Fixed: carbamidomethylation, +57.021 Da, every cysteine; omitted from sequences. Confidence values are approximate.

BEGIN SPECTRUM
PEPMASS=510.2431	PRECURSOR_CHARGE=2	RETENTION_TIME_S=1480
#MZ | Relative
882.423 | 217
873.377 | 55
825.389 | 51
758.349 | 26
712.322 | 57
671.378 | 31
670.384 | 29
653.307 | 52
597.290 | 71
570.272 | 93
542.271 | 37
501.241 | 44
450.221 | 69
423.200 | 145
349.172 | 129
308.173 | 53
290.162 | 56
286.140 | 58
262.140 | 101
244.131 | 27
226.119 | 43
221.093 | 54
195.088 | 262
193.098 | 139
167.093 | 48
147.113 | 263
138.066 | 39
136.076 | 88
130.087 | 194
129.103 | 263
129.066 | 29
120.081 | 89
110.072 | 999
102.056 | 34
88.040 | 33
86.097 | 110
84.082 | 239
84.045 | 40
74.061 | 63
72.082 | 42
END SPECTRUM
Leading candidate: HGLDFTSDK
Confidence: 99%
Monoisotopic mass: 1018.4720 Da | Mass error: -0.3 ppm | Bond coverage: 8 of 8 | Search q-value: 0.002 | Termini: one end was not made by the enzyme | Stretches of unproven order: none
Assignments:
147.11  y1
262.14  y2
349.17  y3
450.22  y4
597.29  y5
712.32  y6
882.42  y8
195.09  b2
308.17  b3
423.20  b4
570.27  b5
758.35  b7
873.38  b8
129.10  y1-H2O
130.09  y1-NH3
244.13  y2-H2O
290.16  b3-H2O
653.31  b6-H2O
167.09  a2
542.27  a5
501.24  prec-H2O++
286.14  GLD internal
74.06  imm T
84.08  imm K-NH3
86.10  imm L/I
88.04  imm D
110.07  imm H
120.08  imm F

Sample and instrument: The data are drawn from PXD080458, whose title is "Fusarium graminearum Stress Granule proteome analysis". Species: Fusarium graminearum. Recorded for this sample: extract: stress granule-enriched fraction. The proteins underwent trypsin digestion. Which instrument? Q Exactive.